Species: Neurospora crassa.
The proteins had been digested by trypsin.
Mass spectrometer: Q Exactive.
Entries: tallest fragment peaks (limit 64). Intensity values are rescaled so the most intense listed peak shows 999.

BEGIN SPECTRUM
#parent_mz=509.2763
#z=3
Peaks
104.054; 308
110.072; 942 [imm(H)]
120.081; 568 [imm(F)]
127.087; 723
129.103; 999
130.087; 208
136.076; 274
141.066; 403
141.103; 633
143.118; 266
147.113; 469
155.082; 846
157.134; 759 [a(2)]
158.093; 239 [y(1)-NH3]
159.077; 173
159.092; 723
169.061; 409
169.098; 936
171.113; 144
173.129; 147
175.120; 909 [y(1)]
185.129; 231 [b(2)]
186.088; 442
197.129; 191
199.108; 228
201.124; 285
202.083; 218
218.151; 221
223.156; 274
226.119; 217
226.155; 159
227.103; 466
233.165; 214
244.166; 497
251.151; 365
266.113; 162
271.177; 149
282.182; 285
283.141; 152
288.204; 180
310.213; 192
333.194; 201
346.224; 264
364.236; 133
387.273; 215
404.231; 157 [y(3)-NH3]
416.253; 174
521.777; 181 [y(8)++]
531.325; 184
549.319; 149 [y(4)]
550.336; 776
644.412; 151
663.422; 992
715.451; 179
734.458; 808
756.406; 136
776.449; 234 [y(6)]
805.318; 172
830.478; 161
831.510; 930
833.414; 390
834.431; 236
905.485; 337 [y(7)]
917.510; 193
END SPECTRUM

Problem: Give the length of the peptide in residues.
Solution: It has 13 residues.

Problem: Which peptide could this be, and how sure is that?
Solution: ALEGLHENIQVFR
ID confidence: confident
Not ruled out: none

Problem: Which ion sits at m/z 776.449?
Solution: That's y(6) at m/z 776.449, in other words the last 6 residues (NIQVFR), charge 1+.

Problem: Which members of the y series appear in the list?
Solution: y1, y4, y6, y7 and y8.